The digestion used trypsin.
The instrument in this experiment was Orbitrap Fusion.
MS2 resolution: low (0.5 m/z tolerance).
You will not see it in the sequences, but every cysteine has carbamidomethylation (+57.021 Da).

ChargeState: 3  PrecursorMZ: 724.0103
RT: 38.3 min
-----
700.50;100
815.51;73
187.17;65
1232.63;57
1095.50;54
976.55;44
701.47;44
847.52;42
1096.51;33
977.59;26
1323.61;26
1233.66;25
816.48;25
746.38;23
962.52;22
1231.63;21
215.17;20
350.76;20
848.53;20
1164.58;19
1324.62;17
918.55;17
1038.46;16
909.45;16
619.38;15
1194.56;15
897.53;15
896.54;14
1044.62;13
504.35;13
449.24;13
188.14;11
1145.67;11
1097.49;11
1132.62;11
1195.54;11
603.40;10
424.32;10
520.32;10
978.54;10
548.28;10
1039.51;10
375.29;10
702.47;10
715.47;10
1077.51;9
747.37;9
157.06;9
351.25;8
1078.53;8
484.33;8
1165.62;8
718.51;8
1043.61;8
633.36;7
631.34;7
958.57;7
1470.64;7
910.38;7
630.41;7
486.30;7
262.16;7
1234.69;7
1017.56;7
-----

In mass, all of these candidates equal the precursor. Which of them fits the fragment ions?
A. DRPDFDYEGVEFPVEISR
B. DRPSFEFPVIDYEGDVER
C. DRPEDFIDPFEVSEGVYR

Final answer: A, DRPDFDYEGVEFPVEISR.

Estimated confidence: 0.99
Peak identities:
m/z 700.50: y6
m/z 1095.50: b9
m/z 976.55: y8
m/z 701.47: y6 isotope
m/z 847.52: y7
m/z 1096.51: b9 isotope
m/z 977.59: y8 isotope
m/z 1323.61: b11
m/z 746.38: b6
m/z 350.76: y6++
m/z 848.53: y7 isotope
m/z 1324.62: b11 isotope
m/z 1038.46: b8
m/z 909.45: b7
m/z 1194.56: b10
m/z 504.35: y4
m/z 1132.62: y10
m/z 1195.54: b10 isotope
m/z 603.40: y5
m/z 424.32: y7++
m/z 548.28: b9++
m/z 1039.51: b8 isotope
m/z 375.29: y3
m/z 1077.51: b9-H2O
m/z 747.37: b6 isotope
m/z 351.25: b3-H2O
m/z 484.33: b4
m/z 958.57: y8-H2O
m/z 1470.64: b12
m/z 910.38: b7 isotope
m/z 486.30: y4-H2O
m/z 262.16: y2